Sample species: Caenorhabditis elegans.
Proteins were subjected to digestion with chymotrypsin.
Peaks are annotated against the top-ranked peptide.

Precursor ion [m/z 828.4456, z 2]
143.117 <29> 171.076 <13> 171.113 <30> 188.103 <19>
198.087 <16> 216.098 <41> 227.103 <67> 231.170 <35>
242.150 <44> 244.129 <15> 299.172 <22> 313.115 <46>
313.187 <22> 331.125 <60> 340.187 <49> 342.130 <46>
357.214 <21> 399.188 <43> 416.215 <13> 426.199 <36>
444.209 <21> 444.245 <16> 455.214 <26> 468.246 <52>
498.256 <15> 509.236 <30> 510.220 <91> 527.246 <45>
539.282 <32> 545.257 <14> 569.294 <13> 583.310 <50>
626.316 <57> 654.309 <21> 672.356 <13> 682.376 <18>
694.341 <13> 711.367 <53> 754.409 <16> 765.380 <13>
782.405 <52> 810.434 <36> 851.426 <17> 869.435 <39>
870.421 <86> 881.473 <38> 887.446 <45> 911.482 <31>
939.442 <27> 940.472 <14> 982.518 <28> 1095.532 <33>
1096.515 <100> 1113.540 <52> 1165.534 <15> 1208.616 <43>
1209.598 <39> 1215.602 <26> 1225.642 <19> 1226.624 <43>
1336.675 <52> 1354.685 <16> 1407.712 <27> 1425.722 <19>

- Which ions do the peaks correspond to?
  y2 = 231.17; b2 = 216.10; b3 = 331.13; b4 = 444.21; b5 = 545.26; b8 = 887.45; b10 = 1113.54; b11 = 1226.62; b12 = 1354.69; b13 = 1425.72; b2-H2O = 198.09; b3-H2O = 313.12; b4-H2O = 426.20; b5-H2O = 527.25; b6-H2O = 626.32; b7-H2O = 754.41; b8-H2O = 869.44; b8-NH3 = 870.42; b10-H2O = 1095.53; b10-NH3 = 1096.52; b11-H2O = 1208.62; b11-NH3 = 1209.60; b12-H2O = 1336.68; b13-H2O = 1407.71; a2 = 188.10; a4 = 416.22; int(AV-CO) = 143.12; int(AV) = 171.11; int(PE) = 227.10; int(LQ) = 242.15; int(KD) = 244.13; int(QAV) = 299.17; int(LQA) = 313.19; int(PEL) = 340.19; int(DPE) = 342.13; int(TVKD) = 444.25; int(DPEL) = 455.21; int(PELQ) = 468.25; int(PELQA) = 539.28

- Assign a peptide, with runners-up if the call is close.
  QSDLTVKDPELQAVL [confident, 99%]

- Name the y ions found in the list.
  y2.

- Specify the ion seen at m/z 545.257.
  mz=545.257; ion=b5; description=the first 5 residues (QSDLT), charge 1+